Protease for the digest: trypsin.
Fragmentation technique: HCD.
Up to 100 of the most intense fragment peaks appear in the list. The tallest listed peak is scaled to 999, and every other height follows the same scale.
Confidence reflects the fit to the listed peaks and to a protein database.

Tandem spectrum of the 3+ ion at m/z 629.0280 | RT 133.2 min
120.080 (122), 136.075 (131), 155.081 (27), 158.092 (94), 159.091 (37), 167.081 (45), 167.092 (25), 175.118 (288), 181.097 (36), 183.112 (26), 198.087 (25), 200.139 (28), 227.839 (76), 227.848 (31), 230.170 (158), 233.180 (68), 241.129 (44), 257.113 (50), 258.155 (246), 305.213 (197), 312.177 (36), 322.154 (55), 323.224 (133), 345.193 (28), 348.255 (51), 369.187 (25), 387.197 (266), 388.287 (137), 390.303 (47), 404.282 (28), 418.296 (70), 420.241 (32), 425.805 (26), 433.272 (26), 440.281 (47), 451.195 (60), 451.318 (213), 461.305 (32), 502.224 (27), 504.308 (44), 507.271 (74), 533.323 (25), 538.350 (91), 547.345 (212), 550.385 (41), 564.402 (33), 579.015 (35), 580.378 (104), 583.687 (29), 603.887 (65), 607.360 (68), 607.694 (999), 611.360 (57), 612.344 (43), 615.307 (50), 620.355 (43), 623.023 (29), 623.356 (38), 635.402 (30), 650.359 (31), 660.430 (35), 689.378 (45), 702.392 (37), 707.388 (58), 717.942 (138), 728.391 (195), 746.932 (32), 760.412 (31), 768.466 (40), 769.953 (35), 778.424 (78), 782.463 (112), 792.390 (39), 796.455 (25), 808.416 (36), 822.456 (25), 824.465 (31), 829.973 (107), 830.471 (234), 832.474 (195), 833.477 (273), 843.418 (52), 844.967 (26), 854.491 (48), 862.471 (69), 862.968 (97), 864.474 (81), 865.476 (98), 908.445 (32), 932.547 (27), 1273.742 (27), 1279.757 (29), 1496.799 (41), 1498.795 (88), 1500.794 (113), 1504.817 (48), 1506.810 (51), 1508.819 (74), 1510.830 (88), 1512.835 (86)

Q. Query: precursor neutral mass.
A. It is 1884.062 Da, since (m/z − 1.00728) × 3 gives that value.

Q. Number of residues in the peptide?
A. It contains 10 residues.

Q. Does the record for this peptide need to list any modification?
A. Yes, it bears a TMTpro tag on the N-terminus, a TMTpro tag on K2 and oxidation on M9.

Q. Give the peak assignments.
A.
175.118,y1 +R
322.154,y2 +M[+15.9949]
451.195,y3 +E
792.390,y6 +ILD
418.296,b1 +[+304.2071]-L
425.805,b2++ +K[+304.2071]
547.345,b4++ +QD
603.887,b5++ +I
660.430,b6++ +L
717.942,b7++ +D
782.463,b8++ +E
158.092,y1-NH3
258.155,y2-CH4SO
387.197,y3-CH4SO
502.224,y4-CH4SO
615.307,y5-CH4SO
728.391,y6-CH4SO
843.418,y7-CH4SO
390.303,a1
607.694,p-CH4SO+++
623.023,p-H2O+++
623.356,p-NH3+++
305.213,tag ion

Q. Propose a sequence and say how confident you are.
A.
1. [+304.2071]-LK[+304.2071]QDILDEM[+15.9949]R 0.99

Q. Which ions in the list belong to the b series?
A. b1, b2, b4, b5, b6, b7 and b8.

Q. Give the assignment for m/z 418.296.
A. The peak at m/z 418.296 is assigned to b1, which represents the first residue (L), charge 1+.

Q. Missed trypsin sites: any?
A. It contains 1, located after K2.